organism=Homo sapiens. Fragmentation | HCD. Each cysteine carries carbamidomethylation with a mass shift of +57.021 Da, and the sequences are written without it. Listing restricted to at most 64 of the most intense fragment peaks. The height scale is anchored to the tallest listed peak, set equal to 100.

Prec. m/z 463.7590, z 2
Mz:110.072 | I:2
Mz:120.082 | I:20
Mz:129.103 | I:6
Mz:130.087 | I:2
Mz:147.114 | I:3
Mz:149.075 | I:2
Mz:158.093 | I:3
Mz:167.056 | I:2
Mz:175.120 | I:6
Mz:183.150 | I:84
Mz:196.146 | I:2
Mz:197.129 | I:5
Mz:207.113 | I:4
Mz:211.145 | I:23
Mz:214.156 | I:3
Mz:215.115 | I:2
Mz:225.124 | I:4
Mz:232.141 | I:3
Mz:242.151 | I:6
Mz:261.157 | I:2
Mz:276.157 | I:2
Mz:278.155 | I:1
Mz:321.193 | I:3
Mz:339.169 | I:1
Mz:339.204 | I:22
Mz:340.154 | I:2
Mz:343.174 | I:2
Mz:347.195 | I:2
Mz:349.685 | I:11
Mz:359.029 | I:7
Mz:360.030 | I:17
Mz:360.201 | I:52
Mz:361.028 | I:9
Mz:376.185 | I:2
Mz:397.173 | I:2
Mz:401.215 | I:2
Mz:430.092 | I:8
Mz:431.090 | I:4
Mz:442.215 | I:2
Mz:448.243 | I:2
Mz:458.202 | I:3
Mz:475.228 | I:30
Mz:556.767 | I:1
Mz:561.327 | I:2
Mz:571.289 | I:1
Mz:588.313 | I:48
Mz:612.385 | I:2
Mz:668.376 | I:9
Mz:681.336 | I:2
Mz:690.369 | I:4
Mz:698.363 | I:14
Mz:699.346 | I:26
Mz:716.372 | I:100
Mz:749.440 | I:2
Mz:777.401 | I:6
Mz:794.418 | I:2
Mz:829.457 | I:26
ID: PIQIDGAGR
ID confidence: 99%
Elemental formula: C39H67N13O13
Share of listed intensity explained: 76%
Cleavages seen: 7 of 8
Source protein: Torsin-1A-interacting protein 2 (TOR1AIP2, Q8NFQ8)
Residues whose order the peaks leave open: G6-A7
Fragment annotation:
Mz:110.072 | I:2 | assignment:none
Mz:120.082 | I:20 | assignment:none
Mz:129.103 | I:6 | assignment:none
Mz:130.087 | I:2 | assignment:none
Mz:147.114 | I:3 | assignment:none
Mz:149.075 | I:2 | assignment:none
Mz:158.093 | I:3 | assignment:y1-NH3
Mz:167.056 | I:2 | assignment:none
Mz:175.120 | I:6 | assignment:y1
Mz:183.150 | I:84 | assignment:a2
Mz:196.146 | I:2 | assignment:none
Mz:197.129 | I:5 | assignment:none
Mz:207.113 | I:4 | assignment:none
Mz:211.145 | I:23 | assignment:b2
Mz:214.156 | I:3 | assignment:internal IQ-CO
Mz:215.115 | I:2 | assignment:y2-NH3
Mz:225.124 | I:4 | assignment:none
Mz:232.141 | I:3 | assignment:y2
Mz:242.151 | I:6 | assignment:internal IQ
Mz:261.157 | I:2 | assignment:none
Mz:276.157 | I:2 | assignment:none
Mz:278.155 | I:1 | assignment:none
Mz:321.193 | I:3 | assignment:b3-H2O
Mz:339.169 | I:1 | assignment:none
Mz:339.204 | I:22 | assignment:b3
Mz:340.154 | I:2 | assignment:none
Mz:343.174 | I:2 | assignment:y4-NH3
Mz:347.195 | I:2 | assignment:none
Mz:349.685 | I:11 | assignment:y7-H2O²⁺
Mz:359.029 | I:7 | assignment:none
Mz:360.030 | I:17 | assignment:none
Mz:360.201 | I:52 | assignment:y4
Mz:361.028 | I:9 | assignment:none
Mz:376.185 | I:2 | assignment:none
Mz:397.173 | I:2 | assignment:none
Mz:401.215 | I:2 | assignment:none
Mz:430.092 | I:8 | assignment:none
Mz:431.090 | I:4 | assignment:none
Mz:442.215 | I:2 | assignment:none
Mz:448.243 | I:2 | assignment:none
Mz:458.202 | I:3 | assignment:y5-NH3
Mz:475.228 | I:30 | assignment:y5
Mz:556.767 | I:1 | assignment:none
Mz:561.327 | I:2 | assignment:none
Mz:571.289 | I:1 | assignment:y6-NH3
Mz:588.313 | I:48 | assignment:y6
Mz:612.385 | I:2 | assignment:none
Mz:668.376 | I:9 | assignment:none
Mz:681.336 | I:2 | assignment:none
Mz:690.369 | I:4 | assignment:none
Mz:698.363 | I:14 | assignment:y7-H2O
Mz:699.346 | I:26 | assignment:y7-NH3
Mz:716.372 | I:100 | assignment:y7
Mz:749.440 | I:2 | assignment:none
Mz:777.401 | I:6 | assignment:none
Mz:794.418 | I:2 | assignment:none
Mz:829.457 | I:26 | assignment:y8